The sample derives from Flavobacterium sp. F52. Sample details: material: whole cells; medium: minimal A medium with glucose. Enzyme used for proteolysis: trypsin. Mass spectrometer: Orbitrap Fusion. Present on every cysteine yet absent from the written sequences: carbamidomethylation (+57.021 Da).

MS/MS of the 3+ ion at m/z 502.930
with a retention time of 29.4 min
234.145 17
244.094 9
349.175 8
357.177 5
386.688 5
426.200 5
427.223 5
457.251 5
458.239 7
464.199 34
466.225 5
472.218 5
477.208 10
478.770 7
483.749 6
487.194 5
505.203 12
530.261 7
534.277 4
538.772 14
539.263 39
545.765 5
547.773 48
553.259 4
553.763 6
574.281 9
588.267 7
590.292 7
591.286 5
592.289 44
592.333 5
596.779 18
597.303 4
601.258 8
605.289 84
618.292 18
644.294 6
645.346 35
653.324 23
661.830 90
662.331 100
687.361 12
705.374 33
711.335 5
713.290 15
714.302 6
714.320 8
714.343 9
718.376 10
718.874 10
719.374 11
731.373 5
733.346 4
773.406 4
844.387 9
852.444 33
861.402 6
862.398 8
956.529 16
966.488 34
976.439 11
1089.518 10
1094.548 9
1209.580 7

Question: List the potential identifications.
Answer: ALLDQNFIKDDSK [near certain, 99%]

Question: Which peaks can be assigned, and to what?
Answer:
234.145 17 y2
244.094 9 int. DQ
349.175 8 y3
357.177 5 int. LDQ
386.688 5 ?
426.200 5 ?
427.223 5 ?
457.251 5 ?
458.239 7 ?
464.199 34 y4
466.225 5 ?
472.218 5 ?
477.208 10 ?
478.770 7 ?
483.749 6 y8²⁺
487.194 5 ?
505.203 12 int. DQNF
530.261 7 ?
534.277 4 ?
538.772 14 y9-H2O²⁺
539.263 39 y9-NH3²⁺
545.765 5 ?
547.773 48 y9²⁺
553.259 4 ?
553.763 6 ?
574.281 9 y5-H2O
588.267 7 ?
590.292 7 ?
591.286 5 ?
592.289 44 y5
592.333 5 ?
596.779 18 y10-NH3²⁺
597.303 4 ?
601.258 8 ?
605.289 84 y10²⁺
618.292 18 ?
644.294 6 ?
645.346 35 ?
653.324 23 y11-NH3²⁺
661.830 90 y11²⁺
662.331 100 y11²⁺ 13C
687.361 12 y6-H2O
705.374 33 y6
711.335 5 ?
713.290 15 ?
714.302 6 ?
714.320 8 ?
714.343 9 ?
718.376 10 y12²⁺
718.874 10 y12²⁺ 13C
719.374 11 y12²⁺ 13C2
731.373 5 ?
733.346 4 ?
773.406 4 ?
844.387 9 ?
852.444 33 y7
861.402 6 ?
862.398 8 ?
956.529 16 ?
966.488 34 y8
976.439 11 ?
1089.518 10 ?
1094.548 9 y9
1209.580 7 y10

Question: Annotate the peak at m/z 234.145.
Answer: m/z 234.145 corresponds to y2, i.e. the last 2 residues (SK), charge 1+.

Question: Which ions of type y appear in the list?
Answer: y2, y3, y4, y5, y6, y7, y8, y9, y10, y11 and y12.

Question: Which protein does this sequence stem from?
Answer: Elongation factor Ts (tsf, A0A444VU99, Flavobacterium anhuiense), residues 304 to 316.

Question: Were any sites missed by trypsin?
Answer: It contains 1, located after K9.